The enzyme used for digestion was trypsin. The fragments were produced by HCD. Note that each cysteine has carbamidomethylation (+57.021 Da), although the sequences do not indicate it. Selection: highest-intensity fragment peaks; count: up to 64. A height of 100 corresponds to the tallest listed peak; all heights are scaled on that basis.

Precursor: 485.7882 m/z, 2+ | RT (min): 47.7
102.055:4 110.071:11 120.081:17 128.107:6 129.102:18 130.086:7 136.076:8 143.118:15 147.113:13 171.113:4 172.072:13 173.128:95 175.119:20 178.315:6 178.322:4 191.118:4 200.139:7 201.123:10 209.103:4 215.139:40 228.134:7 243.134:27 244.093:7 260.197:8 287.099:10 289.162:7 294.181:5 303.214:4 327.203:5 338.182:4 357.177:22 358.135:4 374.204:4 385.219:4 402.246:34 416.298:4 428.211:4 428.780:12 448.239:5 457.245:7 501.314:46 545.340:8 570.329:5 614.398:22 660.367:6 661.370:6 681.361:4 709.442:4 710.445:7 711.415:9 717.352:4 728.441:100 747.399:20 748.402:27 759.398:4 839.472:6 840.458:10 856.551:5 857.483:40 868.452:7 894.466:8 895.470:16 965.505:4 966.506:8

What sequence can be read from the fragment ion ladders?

The uncharged mass of the precursor at m/z 485.7882 (2+) is 969.562 Da.

y series, C-terminal end first, starting from the mass of water plus a proton (19.018):
y1 175.119: +156.101 = R
y2 289.162: +114.043 = N
y3 402.246: +113.084 = L/I
y4 501.314: +99.068 = V
y5 614.398: +113.084 = L/I
y6 728.441: +114.043 = N
y7 857.483: +129.042 = E
From the end of the y ladder to the whole peptide (MH+): 113.09 = L/I

From a start of one proton (1.007), the b ions read from the N-terminal end:
b2 243.134: +242.127 = a gap that could be E + L/I, or K + N
b3 357.177: +114.043 = N

Peptide match IENLVLNR; calc. mass 969.561 Da. Caveat: nothing in these steps tells L from I.

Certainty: very high
Peaks accounted for:
- imm. E, 102.055
- y(1), 175.119
- int(NL-CO), 200.139
- a(2), 215.139
- int(NL), 228.134
- b(2), 243.134
- int(EN), 244.093
- y(2), 289.162
- int(NLV), 327.203
- b(3), 357.177
- y(3)-NH3, 385.219
- y(3), 402.246
- y(4), 501.314
- y(5), 614.398
- y(6)-NH3, 711.415
- y(6), 728.441
- y(7)-H2O, 839.472
- y(7)-NH3, 840.458
- y(7), 857.483
Probable second peptide in the scan: SINGDAFSDEIKR, charge 3, m/z 484.58; its peaks: b(2) 201.123, y(2) 303.214, y(3) 416.298, y(4) 545.340, y(5) 660.367, y(6) 747.399, y(7) 894.466, y(8) 965.505